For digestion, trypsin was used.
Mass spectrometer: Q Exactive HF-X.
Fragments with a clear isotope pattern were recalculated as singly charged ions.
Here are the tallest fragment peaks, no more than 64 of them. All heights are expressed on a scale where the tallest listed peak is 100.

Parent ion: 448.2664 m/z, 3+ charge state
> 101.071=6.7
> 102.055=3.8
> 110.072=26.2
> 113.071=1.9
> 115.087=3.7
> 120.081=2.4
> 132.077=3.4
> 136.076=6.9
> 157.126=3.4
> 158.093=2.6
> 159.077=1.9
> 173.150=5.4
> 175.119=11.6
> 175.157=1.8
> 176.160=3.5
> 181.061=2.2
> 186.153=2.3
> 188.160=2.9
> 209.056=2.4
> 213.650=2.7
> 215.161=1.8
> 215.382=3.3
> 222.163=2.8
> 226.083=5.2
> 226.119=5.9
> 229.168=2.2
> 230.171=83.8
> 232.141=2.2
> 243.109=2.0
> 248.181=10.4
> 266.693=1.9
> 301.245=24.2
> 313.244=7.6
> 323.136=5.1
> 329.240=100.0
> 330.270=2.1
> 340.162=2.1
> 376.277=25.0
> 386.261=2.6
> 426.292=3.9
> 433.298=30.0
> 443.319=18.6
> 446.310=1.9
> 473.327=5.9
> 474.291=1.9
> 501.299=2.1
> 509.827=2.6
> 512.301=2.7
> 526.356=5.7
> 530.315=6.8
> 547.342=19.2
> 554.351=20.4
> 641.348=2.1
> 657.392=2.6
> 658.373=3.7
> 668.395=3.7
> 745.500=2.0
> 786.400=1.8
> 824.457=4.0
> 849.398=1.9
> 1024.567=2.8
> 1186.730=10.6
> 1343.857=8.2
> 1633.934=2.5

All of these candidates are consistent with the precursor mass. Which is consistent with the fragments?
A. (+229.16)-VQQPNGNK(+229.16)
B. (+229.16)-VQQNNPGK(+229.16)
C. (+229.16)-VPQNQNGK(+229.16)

C fits best.

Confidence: very high
Ions assigned: imm. Q = 101.071 | int(PQ) = 226.119 | tag ion = 230.171 | int(QN) = 243.109 | a1 = 301.245 | b1 = 329.240 | int(PQN) = 340.162 | y1 = 376.277 | b2 = 426.292 | y2 = 433.298 | a3 = 526.356 | y3-NH3 = 530.315 | y3 = 547.342 | b3 = 554.351 | y4-H2O = 657.392 | y4-NH3 = 658.373 | b4 = 668.395